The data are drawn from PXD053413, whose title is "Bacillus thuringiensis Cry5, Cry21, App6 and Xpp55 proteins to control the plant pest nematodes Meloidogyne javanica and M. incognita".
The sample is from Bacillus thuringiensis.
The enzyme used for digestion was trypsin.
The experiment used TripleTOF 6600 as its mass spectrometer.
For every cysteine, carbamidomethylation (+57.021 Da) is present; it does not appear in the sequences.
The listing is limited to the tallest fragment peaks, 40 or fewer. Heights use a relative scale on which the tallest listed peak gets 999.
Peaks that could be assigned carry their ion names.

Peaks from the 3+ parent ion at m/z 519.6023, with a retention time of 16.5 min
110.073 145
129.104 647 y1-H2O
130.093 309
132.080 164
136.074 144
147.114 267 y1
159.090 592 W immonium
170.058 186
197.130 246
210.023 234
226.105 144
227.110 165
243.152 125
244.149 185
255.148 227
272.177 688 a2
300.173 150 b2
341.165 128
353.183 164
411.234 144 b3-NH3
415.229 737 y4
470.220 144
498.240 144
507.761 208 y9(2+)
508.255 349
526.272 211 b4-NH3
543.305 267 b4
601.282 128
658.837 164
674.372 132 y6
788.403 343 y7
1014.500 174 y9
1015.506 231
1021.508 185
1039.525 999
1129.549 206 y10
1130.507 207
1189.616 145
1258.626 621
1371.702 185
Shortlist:
- WLKDPENMKPGNK (confident, 99%)
Monoisotopic mass: 1555.7817 Da; Bonds covered: 7 of 12; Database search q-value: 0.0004; Measured neutral mass: 1555.785 Da; Order not fixed by the main ion series: W1-L2, P5-E6, M8-K9, P10-N12